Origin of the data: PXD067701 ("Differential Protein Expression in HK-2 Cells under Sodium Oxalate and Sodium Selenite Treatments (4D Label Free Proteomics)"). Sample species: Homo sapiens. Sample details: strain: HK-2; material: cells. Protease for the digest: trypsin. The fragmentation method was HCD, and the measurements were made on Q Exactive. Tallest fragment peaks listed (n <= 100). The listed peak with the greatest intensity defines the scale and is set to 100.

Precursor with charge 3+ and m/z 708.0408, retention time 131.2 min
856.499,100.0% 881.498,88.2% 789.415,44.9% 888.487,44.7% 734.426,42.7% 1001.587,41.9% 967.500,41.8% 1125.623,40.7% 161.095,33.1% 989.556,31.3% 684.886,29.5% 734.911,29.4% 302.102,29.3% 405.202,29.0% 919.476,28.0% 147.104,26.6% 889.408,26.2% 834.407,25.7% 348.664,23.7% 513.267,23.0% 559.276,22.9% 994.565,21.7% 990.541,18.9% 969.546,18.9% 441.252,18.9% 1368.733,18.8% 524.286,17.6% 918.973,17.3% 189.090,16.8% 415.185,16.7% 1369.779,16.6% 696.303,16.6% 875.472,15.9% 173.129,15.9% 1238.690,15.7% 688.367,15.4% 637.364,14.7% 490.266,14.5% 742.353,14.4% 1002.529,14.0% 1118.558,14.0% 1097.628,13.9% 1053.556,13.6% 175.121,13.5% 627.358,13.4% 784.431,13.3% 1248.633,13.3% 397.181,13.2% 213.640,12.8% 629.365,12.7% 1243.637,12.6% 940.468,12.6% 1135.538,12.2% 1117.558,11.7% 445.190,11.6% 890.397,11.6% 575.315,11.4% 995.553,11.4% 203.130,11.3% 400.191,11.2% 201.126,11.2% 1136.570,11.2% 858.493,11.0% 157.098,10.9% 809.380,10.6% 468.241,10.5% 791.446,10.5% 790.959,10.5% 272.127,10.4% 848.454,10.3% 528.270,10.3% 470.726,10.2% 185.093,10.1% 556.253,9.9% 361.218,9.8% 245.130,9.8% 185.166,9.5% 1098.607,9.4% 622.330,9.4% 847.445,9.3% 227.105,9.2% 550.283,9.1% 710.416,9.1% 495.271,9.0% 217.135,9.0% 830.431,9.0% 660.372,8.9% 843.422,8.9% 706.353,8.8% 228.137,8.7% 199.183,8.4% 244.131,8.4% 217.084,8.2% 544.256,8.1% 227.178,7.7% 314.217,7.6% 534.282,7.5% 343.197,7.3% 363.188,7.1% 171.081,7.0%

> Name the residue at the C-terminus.
R = arginine.

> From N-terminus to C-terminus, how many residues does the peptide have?
19 amino acid residues.

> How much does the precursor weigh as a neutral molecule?
That works out to 2121.101 Da: (m/z − 1.00728) × 3.

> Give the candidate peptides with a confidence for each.
1. TSPSGPGYHIMLPFITTFR [very strong]

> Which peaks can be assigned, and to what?
161.095 is a2 | 175.121 is y1 | 189.090 is b2 | 272.127 is internal SPS | 441.252 is y7^2 | 524.286 is y4 | 637.364 is y5 | 784.431 is y6 | 789.415 is y13-H2O^2 | 875.472 is y15^2 | 881.498 is y7 | 918.973 is y16^2 | 919.476 is y16^2 M+1 | 967.500 is y17^2 | 994.565 is y8 | 1002.529 is y18-NH3^2 | 1125.623 is y9 | 1238.690 is y10

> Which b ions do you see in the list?
b2.

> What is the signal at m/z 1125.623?
At m/z 1125.623 the ion is y9, which denotes the last 9 residues (MLPFITTFR), charge 1+.